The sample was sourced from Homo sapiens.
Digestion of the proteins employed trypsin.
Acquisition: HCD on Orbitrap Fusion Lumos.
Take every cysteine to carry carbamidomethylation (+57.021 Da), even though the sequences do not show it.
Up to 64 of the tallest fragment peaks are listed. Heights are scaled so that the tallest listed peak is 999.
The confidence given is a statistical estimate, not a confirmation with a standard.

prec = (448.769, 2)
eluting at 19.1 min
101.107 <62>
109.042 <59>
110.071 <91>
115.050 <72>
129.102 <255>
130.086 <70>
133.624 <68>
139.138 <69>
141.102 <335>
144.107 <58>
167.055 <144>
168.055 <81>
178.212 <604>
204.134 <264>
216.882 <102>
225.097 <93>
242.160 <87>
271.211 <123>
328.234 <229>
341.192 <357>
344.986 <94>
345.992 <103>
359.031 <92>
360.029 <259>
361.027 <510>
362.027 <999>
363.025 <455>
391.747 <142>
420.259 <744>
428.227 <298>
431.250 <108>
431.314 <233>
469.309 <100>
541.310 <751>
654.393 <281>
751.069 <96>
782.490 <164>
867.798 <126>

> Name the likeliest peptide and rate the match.
K(+114.04)LLSHGK - 99%

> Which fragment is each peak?
y2 (204.134), y3 (341.192), y4 (428.227), y5 (541.310), y6 (654.393), b3 (469.309), y1-H2O (129.102), y1-NH3 (130.086), a2 (328.234), immonium K (101.107), immonium H (110.071)